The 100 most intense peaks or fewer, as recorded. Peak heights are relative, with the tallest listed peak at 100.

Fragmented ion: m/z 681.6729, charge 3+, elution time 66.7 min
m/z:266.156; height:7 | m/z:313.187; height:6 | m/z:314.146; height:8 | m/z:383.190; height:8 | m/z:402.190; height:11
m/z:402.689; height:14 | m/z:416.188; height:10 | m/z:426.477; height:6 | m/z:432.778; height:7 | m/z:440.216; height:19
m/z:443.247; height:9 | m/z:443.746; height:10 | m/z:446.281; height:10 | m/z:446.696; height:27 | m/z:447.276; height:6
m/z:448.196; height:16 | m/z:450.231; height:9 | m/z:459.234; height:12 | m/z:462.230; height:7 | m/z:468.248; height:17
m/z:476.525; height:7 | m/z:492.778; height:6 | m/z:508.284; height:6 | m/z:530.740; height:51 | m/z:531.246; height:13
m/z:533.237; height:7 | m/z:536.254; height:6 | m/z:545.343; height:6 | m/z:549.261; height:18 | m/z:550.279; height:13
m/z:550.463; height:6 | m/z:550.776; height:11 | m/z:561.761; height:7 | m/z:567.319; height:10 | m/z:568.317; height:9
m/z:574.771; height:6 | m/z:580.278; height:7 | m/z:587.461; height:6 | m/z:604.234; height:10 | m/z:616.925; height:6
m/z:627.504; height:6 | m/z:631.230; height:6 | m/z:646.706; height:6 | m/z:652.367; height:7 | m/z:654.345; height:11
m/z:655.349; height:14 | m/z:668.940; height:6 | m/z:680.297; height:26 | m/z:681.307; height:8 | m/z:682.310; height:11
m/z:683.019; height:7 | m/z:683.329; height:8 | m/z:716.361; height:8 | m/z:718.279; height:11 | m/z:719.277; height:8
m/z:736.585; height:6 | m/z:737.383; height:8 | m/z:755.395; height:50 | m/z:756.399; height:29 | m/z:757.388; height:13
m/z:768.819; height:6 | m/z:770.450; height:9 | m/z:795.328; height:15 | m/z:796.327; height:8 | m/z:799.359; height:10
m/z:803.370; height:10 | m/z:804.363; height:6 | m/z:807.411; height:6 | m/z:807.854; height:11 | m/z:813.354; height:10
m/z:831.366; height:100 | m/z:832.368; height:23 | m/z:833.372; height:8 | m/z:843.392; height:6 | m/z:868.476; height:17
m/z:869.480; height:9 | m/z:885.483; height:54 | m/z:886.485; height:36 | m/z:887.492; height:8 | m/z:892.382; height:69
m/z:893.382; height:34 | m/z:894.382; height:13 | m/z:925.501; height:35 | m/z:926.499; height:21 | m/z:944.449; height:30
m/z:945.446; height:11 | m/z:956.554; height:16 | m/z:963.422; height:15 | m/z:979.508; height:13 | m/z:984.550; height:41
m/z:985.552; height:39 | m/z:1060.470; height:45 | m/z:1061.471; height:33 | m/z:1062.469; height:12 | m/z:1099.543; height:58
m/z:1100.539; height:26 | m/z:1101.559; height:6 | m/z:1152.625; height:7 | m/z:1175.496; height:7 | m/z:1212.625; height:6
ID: TYSHDNIIC[Propionamide]GITSVSFSK
How sure: very high
Alternative assignments: none
Calculated monoisotopic mass: 2041.9779 Da
Bonds covered: 10 of 17
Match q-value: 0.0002
Protein match: Guanine nucleotide-binding protein G(I)/G(S)/G(T) subunit beta-1 (GNB1, P62873)
Protein positions: 263-280
Species: Homo sapiens
Peptide ends: one end was not made by the enzyme
Residues whose order the peaks leave open: T1-D5, S15-K18
Identified fragments:
416.188  b7++
450.231  y4-H2O
468.248  y4
550.279  y10++
550.776  y10++ 13C
567.319  y5
604.234  b5
654.345  y6
718.279  b6
719.277  b6 13C
737.383  y7-H2O
755.395  y7
756.399  y7 13C
803.370  a7
813.354  b7-H2O
831.366  b7
832.368  b7 13C
833.372  b7 13C2
868.476  y8
869.480  y8 13C
925.501  y9
926.499  y9 13C
944.449  b8
945.446  b8 13C
1099.543  y10
1100.539  y10 13C
1212.625  y11

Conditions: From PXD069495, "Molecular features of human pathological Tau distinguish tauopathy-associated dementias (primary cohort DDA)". Taxon: Homo sapiens. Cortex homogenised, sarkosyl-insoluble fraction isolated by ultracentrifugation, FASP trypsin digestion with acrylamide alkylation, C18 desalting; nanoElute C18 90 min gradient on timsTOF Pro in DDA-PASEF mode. Sample details: material: cerebral cortex; clinical group: chronic traumatic encephalopathy; extract: sarkosyl-insoluble fraction. The proteins had been digested by trypsin. Acquisition instrument: timsTOF Pro.